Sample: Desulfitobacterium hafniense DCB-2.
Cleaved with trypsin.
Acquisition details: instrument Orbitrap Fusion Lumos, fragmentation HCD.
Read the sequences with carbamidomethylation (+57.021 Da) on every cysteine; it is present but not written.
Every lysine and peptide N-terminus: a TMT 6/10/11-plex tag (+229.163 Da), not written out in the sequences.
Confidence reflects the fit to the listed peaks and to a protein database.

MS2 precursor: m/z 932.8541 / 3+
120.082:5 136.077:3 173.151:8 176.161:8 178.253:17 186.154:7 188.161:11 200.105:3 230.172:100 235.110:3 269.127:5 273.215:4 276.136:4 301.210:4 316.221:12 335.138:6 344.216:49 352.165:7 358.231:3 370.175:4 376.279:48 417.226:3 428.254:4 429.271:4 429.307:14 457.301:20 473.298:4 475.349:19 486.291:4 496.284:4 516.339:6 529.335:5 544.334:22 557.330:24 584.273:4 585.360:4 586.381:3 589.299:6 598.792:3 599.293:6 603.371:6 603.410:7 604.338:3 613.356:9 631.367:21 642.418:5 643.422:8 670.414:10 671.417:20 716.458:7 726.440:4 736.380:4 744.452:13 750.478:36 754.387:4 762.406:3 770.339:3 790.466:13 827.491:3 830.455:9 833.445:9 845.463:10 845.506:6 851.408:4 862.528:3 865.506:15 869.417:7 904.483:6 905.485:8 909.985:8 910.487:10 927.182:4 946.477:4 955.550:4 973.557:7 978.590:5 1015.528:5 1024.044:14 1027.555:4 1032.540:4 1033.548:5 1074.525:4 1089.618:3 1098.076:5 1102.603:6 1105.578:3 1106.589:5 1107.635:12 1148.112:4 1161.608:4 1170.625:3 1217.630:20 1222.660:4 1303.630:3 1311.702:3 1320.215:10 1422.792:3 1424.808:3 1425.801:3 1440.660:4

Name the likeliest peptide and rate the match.
NLSSLTQEDKDEIDFQVK [99%]

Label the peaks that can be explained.
120.08,immonium F
230.17,cleaved tag
276.14,int(FQ)
316.22,a_1+
344.22,b_1+
376.28,y_1+
429.31,a_2+
457.30,b_2+
473.30,int(DK)
475.35,y_2+
516.34,a_3+
544.33,b_3+
586.38,y_3-NH3+
603.37,a_4+
603.41,y_3+
613.36,b_4-H2O+
631.37,b_4+
716.46,a_5+
726.44,b_5-H2O+
744.45,b_5+
750.48,y_4+
790.47,y_9++
827.49,b_6-H2O+
845.46,b_11++
845.51,b_6+
865.51,y_5+
909.99,b_12++
910.49,b_12++ isotope
927.18,precursor-NH3+++
955.55,b_7-H2O+
973.56,b_7+
978.59,y_6+
1015.53,b_14-NH3++
1024.04,b_14++
1089.62,y_7-H2O+
1102.60,b_8+
1107.64,y_7+
1161.61,b_16++
1170.63,y_16++
1217.63,b_9+
1222.66,y_8+